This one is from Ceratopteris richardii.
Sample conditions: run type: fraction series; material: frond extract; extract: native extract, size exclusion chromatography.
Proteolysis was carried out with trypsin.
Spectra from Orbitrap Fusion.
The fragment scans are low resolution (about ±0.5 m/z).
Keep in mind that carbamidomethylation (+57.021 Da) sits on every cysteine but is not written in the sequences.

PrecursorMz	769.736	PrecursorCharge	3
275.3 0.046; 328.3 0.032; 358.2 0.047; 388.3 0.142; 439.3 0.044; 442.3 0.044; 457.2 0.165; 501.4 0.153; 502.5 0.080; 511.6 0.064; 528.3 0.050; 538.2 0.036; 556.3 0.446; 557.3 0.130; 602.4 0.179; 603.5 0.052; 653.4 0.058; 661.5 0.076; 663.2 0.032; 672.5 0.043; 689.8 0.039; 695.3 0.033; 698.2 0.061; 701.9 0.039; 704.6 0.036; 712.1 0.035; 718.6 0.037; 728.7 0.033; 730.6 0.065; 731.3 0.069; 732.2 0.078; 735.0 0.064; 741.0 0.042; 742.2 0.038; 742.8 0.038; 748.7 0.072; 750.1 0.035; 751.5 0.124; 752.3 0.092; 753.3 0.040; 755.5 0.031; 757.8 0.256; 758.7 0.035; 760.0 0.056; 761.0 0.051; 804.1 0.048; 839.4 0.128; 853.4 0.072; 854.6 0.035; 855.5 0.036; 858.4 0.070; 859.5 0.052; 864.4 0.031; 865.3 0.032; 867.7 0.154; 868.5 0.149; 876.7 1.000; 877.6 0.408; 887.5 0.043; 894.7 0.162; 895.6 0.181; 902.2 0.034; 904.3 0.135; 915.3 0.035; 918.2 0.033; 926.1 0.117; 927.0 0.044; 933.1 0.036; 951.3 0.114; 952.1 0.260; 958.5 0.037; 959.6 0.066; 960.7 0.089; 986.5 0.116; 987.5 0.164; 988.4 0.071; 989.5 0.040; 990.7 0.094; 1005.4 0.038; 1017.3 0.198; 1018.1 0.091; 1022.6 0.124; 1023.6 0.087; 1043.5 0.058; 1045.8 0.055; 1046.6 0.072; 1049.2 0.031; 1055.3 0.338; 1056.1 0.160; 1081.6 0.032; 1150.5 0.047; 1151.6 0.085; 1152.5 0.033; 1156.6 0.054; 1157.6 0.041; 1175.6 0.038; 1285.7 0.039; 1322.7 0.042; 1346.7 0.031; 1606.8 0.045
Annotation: 876.7 = y14++ | 556.3 = b5 | 1055.3 = y17++ | 1017.3 = b17++ | 602.4 = y5 | 457.2 = b4 | 501.4 = y4 | 388.3 = y3 | 904.3 = b15++ | 557.3 = b5 isotope | 839.4 = b7 | 1022.6 = y8 | 926.1 = y15++ | 986.5 = b8 | 990.7 = y16++ | 960.7 = b16++ | 1023.6 = y8 isotope | 1151.6 = y9 | 661.5 = y11++ | 853.4 = b14++ | 735.0 = y12++ | 653.4 = b6 | 1043.5 = b9 | 1156.6 = b10 | 603.5 = y5 isotope | 275.3 = y2 | 439.3 = b4-H2O | 1157.6 = b10 isotope | 1285.7 = b11 | 958.5 = a8 | 1152.5 = y9 isotope | 328.3 = b3
Leading candidate: VVEEVPWFGLEQEYTLLQK 99%
Formula: C109H163N23O32; Theoretical neutral mass: 2306.1835 Da; Explained intensity: 48%; Cleavages seen: 14 of 18; From protein: Glutamine synthetase (KP509_26G044000, A0A8T2RN05); Organism: Ceratopteris richardii; Measured neutral mass: 2306.186 Da; Stretches of unproven order: Q12-Y14, Q18-K19